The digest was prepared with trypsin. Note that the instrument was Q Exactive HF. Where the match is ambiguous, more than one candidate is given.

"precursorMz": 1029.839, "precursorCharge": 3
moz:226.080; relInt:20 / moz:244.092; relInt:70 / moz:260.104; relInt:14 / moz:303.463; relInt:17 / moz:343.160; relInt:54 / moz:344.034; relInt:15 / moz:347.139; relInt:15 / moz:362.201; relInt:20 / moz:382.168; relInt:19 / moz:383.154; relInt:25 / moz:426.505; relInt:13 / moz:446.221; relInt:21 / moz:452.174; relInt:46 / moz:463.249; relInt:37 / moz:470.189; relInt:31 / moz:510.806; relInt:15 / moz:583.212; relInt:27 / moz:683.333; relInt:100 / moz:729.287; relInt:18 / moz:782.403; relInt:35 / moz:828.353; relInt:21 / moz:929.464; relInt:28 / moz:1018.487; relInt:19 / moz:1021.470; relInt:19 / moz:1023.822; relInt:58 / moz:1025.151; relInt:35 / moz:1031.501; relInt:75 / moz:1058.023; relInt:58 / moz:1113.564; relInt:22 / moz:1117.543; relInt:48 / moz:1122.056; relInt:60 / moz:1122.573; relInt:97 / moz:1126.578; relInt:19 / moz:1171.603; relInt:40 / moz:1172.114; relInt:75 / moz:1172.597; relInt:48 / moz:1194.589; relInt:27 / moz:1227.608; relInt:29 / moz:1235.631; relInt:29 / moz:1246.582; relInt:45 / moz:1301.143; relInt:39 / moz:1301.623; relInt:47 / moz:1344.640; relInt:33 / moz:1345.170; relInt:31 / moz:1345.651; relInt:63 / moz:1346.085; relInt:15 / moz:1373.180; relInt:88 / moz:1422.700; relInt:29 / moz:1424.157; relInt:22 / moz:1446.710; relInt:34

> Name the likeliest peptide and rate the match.
QDVGSMQVQGGALRDVTVESTFVGYTNTK
Certainty: very strong, 99%

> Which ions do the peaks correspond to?
226.080 b2-H2O; 244.092 b2; 260.104 internal-MQ; 343.160 b3; 347.139 internal-SMQ; 362.201 y3; 382.168 b4-H2O; 383.154 b4-NH3; 446.221 y4-NH3; 463.249 y4; 470.189 b5-NH3; 683.333 y6; 729.287 b7-NH3; 782.403 y7; 828.353 b8-NH3; 929.464 y8; 1023.822 precursor-H2O^3; 1058.023 y20^2; 1113.564 y21-NH3^2; 1117.543 y10; 1122.056 y21^2; 1171.603 y22^2; 1172.114 y22^2 iso1; 1194.589 b23-NH3^2; 1235.631 y23^2; 1246.582 y11; 1301.143 y24^2; 1344.640 y25^2; 1345.651 y12; 1373.180 y26^2; 1422.700 y27^2; 1446.710 y13

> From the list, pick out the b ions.
b2 and b3.